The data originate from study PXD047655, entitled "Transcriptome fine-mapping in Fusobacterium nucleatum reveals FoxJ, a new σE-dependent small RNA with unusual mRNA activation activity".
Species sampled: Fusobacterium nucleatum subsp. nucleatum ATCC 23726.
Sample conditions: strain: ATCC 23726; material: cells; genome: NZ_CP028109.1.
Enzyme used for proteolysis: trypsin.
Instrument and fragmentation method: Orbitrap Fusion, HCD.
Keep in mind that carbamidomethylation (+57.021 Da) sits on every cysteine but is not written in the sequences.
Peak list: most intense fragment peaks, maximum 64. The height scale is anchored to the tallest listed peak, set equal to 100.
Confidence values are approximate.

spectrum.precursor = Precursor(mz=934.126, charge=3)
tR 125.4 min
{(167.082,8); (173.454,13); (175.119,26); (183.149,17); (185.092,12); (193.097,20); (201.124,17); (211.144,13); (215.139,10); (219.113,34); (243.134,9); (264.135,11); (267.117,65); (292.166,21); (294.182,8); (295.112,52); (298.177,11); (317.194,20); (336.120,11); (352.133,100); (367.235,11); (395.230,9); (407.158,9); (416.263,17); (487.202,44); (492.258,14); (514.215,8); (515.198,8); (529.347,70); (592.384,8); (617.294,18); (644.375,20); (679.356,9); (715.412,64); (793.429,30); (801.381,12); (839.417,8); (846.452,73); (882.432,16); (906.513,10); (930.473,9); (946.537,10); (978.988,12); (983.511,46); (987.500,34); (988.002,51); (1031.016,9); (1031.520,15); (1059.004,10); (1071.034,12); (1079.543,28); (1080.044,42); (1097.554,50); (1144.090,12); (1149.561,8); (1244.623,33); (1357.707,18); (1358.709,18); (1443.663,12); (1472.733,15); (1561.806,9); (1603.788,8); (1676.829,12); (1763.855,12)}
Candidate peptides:
  YMGYKPSPLSGFDLFNHMADIVAAR [0.99]
Modifications: none
Molecular formula: C128H190N32O35S2
Explained intensity: 81%
Cleavages seen: 20 of 24
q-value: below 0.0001
Taxon: Fusobacterium nucleatum
Neutral mass: 2799.356 Da
Order not shown by the fragments: Y1-M2, P8-L9, G11-F12
Fragment ions:
- 167.08: internal-PS-18
- 175.12: y(1)
- 183.15: internal-PL-28
- 185.09: internal-PS
- 201.12: internal-LS
- 211.14: internal-PL
- 267.12: a(2)
- 292.17: internal-YK
- 295.11: b(2)
- 298.18: internal-SPL
- 317.19: y(3)
- 352.13: b(3)
- 395.23: internal-PSPL
- 407.16: internal-SGFD
- 416.26: y(4)
- 487.20: a(4)
- 492.26: y(9)^2+
- 515.20: b(4)
- 529.35: y(5)
- 617.29: internal-PLSGFD
- 644.38: y(6)
- 679.36: y(12)^2+
- 715.41: y(7)
- 846.45: y(8)
- 882.43: y(16)^2+
- 978.99: y(18)-17^2+
- 983.51: y(9)
- 987.50: y(18)^2+
- 988.00: y(18)^2+ M+1
- 1031.02: y(19)^2+
- 1031.52: y(19)^2+ M+1
- 1071.03: y(20)-17^2+
- 1079.54: y(20)^2+
- 1080.04: y(20)^2+ M+1
- 1097.55: y(10)
- 1244.62: y(11)
- 1357.71: y(12)
- 1358.71: y(12) M+1
- 1443.66: b(13)
- 1472.73: y(13)
- 1676.83: y(15)
- 1763.86: y(16)